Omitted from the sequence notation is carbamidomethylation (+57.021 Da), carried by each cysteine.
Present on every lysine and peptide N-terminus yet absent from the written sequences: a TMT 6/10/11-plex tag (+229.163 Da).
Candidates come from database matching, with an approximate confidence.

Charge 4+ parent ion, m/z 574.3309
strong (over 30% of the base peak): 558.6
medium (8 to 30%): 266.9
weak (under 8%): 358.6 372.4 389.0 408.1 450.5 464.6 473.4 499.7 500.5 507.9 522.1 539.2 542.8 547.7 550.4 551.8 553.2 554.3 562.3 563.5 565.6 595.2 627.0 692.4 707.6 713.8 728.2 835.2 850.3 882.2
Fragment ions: 266.9 (y2^2); 522.1 (b6^2); 553.2 (y7^2); 627.0 (y8^2); 882.2 (b12^2)
Likeliest peptide: KGVAIN(+0.98)M(+15.99)VTEEDKR (low)
Measured neutral mass: 2293.294 Da

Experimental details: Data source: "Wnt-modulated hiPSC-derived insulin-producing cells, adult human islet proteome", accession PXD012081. Organism of origin: Homo sapiens. Conditions of this sample: run type: fraction series; material: hiPSC-derived pancreatic endocrine cells and adult pancreatic islets (mixed in TMT pool); extract: basic pH reversed-phase peptide fraction. Peptides were produced with trypsin as the protease. Fragmentation was carried out by CID, with Orbitrap Fusion as the instrument. MS2 resolution: low (0.5 m/z tolerance).